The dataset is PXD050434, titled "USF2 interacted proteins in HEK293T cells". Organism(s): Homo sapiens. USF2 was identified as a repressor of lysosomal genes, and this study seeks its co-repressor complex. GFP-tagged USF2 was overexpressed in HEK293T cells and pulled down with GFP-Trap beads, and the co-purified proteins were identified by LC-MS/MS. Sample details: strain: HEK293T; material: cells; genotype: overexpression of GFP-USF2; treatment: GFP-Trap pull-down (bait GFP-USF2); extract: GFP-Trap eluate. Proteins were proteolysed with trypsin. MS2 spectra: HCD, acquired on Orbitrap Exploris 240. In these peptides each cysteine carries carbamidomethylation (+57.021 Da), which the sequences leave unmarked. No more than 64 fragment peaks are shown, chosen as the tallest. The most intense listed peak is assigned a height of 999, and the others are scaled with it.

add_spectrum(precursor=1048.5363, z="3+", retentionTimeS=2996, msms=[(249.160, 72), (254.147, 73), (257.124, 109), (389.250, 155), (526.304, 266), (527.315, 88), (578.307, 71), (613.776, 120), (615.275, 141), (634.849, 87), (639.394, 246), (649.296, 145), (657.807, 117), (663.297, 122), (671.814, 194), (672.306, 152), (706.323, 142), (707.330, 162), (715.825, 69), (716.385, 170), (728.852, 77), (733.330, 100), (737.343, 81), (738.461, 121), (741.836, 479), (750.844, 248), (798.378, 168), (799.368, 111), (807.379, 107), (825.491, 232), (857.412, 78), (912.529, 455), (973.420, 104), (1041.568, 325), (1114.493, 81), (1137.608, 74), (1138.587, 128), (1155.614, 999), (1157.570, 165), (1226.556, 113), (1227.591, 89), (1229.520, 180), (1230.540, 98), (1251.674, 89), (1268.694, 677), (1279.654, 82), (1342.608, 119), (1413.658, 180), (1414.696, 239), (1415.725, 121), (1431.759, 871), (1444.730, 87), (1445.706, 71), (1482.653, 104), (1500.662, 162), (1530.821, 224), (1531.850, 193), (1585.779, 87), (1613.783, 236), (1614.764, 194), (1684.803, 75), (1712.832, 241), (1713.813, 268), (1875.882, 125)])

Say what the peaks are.
mz,ion
257.12,b3
389.25,y3
526.30,y4
578.31,y10²⁺
615.28,b11²⁺
634.85,y11²⁺
639.39,y5
663.30,b12-NH3²⁺
671.81,b12²⁺
707.33,b13²⁺
716.39,y12²⁺
738.46,y6
741.84,b14-H2O²⁺
750.84,b14²⁺
798.38,b15-H2O²⁺
807.38,b15²⁺
825.49,y7
912.53,y8
1041.57,y9
1114.49,b10
1137.61,y10-H2O
1138.59,y10-NH3
1155.61,y10
1229.52,b11
1251.67,y11-NH3
1268.69,y11
1342.61,b12
1413.66,b13
1431.76,y12
1482.65,b14-H2O
1500.66,b14
1530.82,y13
1613.78,b15
1712.83,b16
1875.88,b17

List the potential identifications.
ANAPSCDRLEDLASLVYLNESSVLHTLR
Estimated probability: 0.99

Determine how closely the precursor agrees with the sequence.
Compared with the calculated m/z (1048.5312), the error amounts to +4.9 ppm.

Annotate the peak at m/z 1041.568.
Identity of m/z 1041.568: y9 - the last 9 residues (ESSVLHTLR), charge 1+.

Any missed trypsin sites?
Yes, 1: after R8.

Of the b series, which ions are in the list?
b3, b10, b11, b12, b13, b14, b15, b16 and b17.